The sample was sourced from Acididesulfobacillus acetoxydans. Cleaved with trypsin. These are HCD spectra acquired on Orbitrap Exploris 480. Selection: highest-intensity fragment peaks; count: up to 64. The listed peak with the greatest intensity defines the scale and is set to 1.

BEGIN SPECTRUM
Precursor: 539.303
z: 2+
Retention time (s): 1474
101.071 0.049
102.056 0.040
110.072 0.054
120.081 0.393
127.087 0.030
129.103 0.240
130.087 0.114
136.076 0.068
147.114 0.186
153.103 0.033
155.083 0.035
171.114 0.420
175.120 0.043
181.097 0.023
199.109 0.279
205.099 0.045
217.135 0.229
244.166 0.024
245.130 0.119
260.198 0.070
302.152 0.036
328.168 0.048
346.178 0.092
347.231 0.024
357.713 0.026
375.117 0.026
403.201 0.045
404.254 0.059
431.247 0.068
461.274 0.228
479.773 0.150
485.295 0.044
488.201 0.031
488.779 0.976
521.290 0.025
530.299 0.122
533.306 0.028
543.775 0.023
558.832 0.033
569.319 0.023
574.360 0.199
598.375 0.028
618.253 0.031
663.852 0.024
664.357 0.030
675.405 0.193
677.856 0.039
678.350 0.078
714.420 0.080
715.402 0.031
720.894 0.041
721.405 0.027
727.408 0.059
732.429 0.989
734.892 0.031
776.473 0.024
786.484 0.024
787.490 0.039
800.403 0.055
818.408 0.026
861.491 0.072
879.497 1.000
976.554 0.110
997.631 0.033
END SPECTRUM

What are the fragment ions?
{"147.114": "y1", "260.198": "y2", "347.231": "y3", "404.254": "y4", "461.274": "y5", "574.360": "y6", "675.405": "y7", "732.429": "y8", "879.497": "y9", "976.554": "y10", "488.779": "y10++", "199.109": "b2", "346.178": "b3", "403.201": "b4", "818.408": "b9", "129.103": "y1-H2O", "130.087": "y1-NH3", "714.420": "y8-H2O", "715.402": "y8-NH3", "357.713": "y8-H2O++", "861.491": "y9-H2O", "431.247": "y9-H2O++", "479.773": "y10-H2O++", "181.097": "b2-H2O", "328.168": "b3-H2O", "800.403": "b9-H2O", "171.114": "a2", "530.299": "precursor-H2O++", "205.099": "int FG", "217.135": "int PF-CO", "245.130": "int PF", "302.152": "int PFG", "120.081": "F immonium"}

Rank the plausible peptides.
TPFGTLGGSLK [confident, 99%]

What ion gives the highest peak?
m/z 879.497 is y9: the last 9 residues (FGTLGGSLK), charge 1+.

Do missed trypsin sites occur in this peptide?
Missed cleavages: none.

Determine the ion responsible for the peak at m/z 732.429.
m/z 732.429 = y8; the last 8 residues (GTLGGSLK), charge 1+.